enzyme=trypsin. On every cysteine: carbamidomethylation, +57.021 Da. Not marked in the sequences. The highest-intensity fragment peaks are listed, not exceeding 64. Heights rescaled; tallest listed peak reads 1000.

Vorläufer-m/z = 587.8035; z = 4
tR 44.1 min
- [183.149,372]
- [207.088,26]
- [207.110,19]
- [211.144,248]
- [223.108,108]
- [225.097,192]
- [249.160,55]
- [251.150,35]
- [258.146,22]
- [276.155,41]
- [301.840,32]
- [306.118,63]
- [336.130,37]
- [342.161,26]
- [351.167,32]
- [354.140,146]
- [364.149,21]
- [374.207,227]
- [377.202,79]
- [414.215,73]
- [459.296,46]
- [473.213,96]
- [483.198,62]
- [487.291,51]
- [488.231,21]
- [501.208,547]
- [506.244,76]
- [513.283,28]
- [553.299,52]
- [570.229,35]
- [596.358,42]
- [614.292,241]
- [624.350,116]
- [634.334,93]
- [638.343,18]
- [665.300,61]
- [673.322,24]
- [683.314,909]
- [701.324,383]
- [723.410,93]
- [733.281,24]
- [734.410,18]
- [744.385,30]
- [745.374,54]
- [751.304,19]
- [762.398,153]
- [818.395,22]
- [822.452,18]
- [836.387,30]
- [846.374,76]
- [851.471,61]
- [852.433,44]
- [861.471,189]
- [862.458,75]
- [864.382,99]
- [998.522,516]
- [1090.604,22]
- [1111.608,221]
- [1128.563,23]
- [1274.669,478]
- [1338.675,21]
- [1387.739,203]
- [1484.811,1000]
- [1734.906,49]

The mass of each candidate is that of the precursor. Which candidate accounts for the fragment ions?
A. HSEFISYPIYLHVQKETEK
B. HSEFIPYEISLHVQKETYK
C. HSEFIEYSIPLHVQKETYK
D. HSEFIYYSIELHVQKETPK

HSEFISYPIYLHVQKETEK, option A. Match counts for b and y ions: 18 for A, 5 for B, 5 for C and 5 for D.

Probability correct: 99%
Ions assigned: 276.155 y2 | 377.202 y3 | 506.244 y4 | 634.334 y5 | 762.398 y6 | 861.471 y7 | 998.522 y8 | 1111.608 y9 | 1274.669 y10 | 1484.811 y12 | 1734.906 y14 | 225.097 b2 | 354.140 b3 | 501.208 b4 | 614.292 b5 | 701.324 b6 | 351.167 b6++ | 864.382 b7 | 258.146 y2-H2O | 488.231 y4-H2O | 744.385 y6-H2O | 745.374 y6-NH3 | 207.088 b2-H2O | 336.130 b3-H2O | 483.198 b4-H2O | 683.314 b6-H2O | 342.161 b6-H2O++ | 846.374 b7-H2O | 473.213 a4 | 836.387 a7 | 183.149 internal PI-CO | 211.144 internal PI | 251.150 internal LH | 364.149 internal SEF | 374.207 internal YPI | 414.215 internal YLH | 487.291 internal PIYL | 513.283 internal YLHV | 624.350 internal PIYLH